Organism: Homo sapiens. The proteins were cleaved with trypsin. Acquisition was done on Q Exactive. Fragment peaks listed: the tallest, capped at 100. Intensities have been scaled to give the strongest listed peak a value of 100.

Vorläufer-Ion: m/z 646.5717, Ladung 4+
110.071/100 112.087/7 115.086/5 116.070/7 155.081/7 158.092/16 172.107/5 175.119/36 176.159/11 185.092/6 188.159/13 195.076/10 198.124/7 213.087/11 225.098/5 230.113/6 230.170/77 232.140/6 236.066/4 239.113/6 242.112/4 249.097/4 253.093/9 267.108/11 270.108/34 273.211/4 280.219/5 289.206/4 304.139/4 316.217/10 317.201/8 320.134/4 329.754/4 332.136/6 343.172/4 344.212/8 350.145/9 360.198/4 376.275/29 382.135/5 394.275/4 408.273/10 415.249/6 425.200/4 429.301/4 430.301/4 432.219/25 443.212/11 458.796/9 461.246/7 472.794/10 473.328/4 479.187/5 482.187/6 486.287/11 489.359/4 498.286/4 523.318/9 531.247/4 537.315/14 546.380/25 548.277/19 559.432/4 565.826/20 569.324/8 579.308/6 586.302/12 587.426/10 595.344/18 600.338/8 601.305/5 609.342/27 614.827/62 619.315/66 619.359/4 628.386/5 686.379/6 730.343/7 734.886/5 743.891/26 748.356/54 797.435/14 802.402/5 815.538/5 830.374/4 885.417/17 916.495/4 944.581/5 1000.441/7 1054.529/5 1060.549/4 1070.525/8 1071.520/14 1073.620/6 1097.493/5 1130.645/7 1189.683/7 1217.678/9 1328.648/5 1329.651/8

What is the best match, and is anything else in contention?
[TMT6plex]-K[TMT6plex]VEEEGSPGDPDHEASTQGR (high)

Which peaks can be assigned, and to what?
m/z 175.119: y1 +R
m/z 232.140: y2 +G
m/z 360.198: y3 +Q
m/z 461.246: y4 +T
m/z 548.277: y5 +S
m/z 619.315: y6 +A
m/z 748.356: y7 +E
m/z 885.417: y8 +H
m/z 443.212: y8^2
m/z 1000.441: y9 +D
m/z 1097.493: y10 +P
m/z 587.426: b1 +[TMT6plex]-K[TMT6plex]
m/z 815.538: b3 +VE
m/z 408.273: b3^2
m/z 944.581: b4 +E
m/z 472.794: b4^2
m/z 1073.620: b5 +E
m/z 537.315: b5^2
m/z 1130.645: b6 +G
m/z 565.826: b6^2
m/z 1217.678: b7 +S
m/z 609.342: b7^2
m/z 686.379: b9^2 +PG
m/z 743.891: b10^2 +D
m/z 158.092: y1-17
m/z 343.172: y3-17
m/z 531.247: y5-17
m/z 601.305: y6-18
m/z 730.343: y7-18
m/z 600.338: b7-18^2
m/z 734.886: b10-18^2
m/z 559.432: a1
m/z 1189.683: a7
m/z 155.081: internal PG
m/z 185.092: internal SP
m/z 213.087: internal DP
m/z 225.098: internal DH-28
m/z 230.113: internal TQ
m/z 239.113: internal HE-28
m/z 242.112: internal GSP
m/z 249.097: internal HE-18
m/z 253.093: internal DH
m/z 267.108: internal HE
m/z 270.108: internal PGD
m/z 350.145: internal PDH
m/z 382.135: internal DHE
m/z 479.187: internal PDHE
m/z 482.187: internal PGDPD
m/z 110.071: immonium H
m/z 112.087: immonium R-17
m/z 230.170: whole tag

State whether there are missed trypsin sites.
Yes: after K1 (1 in all).

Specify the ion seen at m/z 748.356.
Peak m/z 748.356 -> y7: the last 7 residues (EASTQGR), charge 1+.

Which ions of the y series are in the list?
y1, y2, y3, y4, y5, y6, y7, y8, y9 and y10.

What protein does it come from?
Opioid growth factor receptor (OGFR, Q9NZT2), residues 309 to 328.